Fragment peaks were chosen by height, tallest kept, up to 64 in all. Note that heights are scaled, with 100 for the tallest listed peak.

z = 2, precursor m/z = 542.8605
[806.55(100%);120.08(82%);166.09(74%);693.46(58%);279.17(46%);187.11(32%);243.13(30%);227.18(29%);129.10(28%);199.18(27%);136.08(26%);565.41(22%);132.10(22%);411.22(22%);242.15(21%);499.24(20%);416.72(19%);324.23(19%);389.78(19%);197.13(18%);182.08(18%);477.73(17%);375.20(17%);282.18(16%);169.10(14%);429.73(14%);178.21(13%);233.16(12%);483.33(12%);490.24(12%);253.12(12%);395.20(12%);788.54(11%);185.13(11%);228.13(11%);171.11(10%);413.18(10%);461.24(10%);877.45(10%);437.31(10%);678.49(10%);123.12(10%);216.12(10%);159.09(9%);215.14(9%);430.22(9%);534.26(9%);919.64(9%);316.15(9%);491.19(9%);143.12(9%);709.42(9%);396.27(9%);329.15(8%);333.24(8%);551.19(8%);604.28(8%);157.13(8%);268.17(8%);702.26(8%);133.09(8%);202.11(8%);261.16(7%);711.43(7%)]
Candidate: LQKPLLILF [60%] or PILLKQIFI [15%]
More than one sequence is compatible with the scan.
Measured neutral mass: 1083.706 Da
Annotation for the leading candidate:
120.08  Imm-F
166.09  y1
242.15  b2
261.16  y2-H2O
279.17  y2
282.18  b5-NH3²⁺
324.23  int(PLL)
437.31  int(PLLI)
693.46  b6
788.54  b7-H2O
806.55  b7
919.64  b8

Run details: This sample is of Homo sapiens origin. Experimental condition: extract: HLA-I bound peptides (immunoprecipitation). Note that the peptides were measured with no protease digestion. Tandem mass spectra were obtained on Orbitrap Fusion Lumos by means of HCD fragmentation.